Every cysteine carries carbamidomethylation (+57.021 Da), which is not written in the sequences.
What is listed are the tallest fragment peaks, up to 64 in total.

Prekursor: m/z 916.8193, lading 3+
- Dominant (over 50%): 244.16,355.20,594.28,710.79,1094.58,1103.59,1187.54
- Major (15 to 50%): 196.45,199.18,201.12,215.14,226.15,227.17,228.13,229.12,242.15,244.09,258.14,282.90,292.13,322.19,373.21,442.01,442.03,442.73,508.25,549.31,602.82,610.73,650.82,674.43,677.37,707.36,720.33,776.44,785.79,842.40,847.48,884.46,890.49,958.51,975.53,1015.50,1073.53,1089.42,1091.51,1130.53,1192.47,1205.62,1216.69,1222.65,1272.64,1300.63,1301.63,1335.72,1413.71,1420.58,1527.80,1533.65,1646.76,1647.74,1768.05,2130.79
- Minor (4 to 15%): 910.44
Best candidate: DPARYPALMDGLLLQGFYQLLEPK
Confidence: good, 90%
Close rivals: -
Elemental formula: C128H198N30O35S | Calculated monoisotopic mass: 2747.4357 Da | Error: +0.1 ppm | Organism: Sparus aurata | Precursor neutral mass: 2747.436 Da
Marked peaks: {"y2-H2O+": 226.15, "y2+": 244.16, "y3-H2O+": 355.20, "y3+": 373.21, "b8++": 442.73, "b9++": 508.25, "b11++": 594.28, "y10-H2O++": 602.82, "b12++": 650.82, "b13++": 707.36, "b8+": 884.46, "y7+": 890.49, "b9+": 1015.50, "y9+": 1094.58, "b10+": 1130.53, "b11+": 1187.54, "y10-NH3+": 1205.62, "y10+": 1222.65, "a12+": 1272.64, "b12+": 1300.63, "b12+ 13C": 1301.63, "y11+": 1335.72, "b13+": 1413.71}

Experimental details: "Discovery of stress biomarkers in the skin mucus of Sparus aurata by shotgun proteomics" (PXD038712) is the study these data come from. Sample origin: Sparus aurata. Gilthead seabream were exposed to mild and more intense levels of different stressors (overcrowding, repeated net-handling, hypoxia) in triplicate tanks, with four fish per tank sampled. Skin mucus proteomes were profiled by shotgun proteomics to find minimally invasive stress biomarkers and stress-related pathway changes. Experimental condition: material: skin mucus; treatment: hypoxia. Protein digestion was performed with trypsin. The mass spectrometer was Q Exactive.